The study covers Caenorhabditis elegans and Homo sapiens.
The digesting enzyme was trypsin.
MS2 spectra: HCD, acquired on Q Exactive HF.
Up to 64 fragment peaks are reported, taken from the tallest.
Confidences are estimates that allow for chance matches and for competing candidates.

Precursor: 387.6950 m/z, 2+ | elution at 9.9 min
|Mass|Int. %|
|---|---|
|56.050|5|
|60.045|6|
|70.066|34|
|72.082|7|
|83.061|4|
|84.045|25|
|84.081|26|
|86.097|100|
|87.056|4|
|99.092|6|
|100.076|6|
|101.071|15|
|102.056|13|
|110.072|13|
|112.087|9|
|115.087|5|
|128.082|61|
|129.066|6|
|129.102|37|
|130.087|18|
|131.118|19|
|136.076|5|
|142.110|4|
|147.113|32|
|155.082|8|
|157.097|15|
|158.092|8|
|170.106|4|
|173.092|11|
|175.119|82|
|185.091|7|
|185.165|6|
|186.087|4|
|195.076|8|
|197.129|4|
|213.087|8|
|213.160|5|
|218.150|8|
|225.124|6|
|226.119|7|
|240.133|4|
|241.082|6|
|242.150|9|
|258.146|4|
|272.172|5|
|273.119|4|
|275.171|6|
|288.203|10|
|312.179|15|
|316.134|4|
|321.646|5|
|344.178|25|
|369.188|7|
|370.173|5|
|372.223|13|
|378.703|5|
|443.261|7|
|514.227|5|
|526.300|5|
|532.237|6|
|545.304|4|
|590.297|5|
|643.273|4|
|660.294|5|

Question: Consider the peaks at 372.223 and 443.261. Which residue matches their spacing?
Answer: It works out to 71.038, which fits alanine (A) (residue mass 71.037).

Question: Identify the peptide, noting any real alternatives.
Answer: SPM[Oxidation]APQK
Conf.: 0.99
Other contenders: -

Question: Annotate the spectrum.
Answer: y1-H2O 129.102, P immonium 70.066, y1 147.113, K-NH3 immonium 84.081, Q-NH3 immonium 84.045, y6^2+ 344.178, y1-NH3 130.087, a2 157.097, y6-CH4SO^2+ 312.179, Q immonium 101.071, y3 372.223, b2 185.091, y4 443.261, a1 60.045, y2 275.171, y5-CH4SO 526.300, y5 590.297, y2-NH3 258.146, internal-PM[Oxidation]A 316.134

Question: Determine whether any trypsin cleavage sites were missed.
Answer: There are none.

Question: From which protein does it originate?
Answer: Fatty acyl-CoA reductase (fard-1, Q9TZL9, Caenorhabditis elegans), residues 171 to 177.

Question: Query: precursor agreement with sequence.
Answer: The calculated m/z comes out at 387.6944, for an error of +1.6 ppm.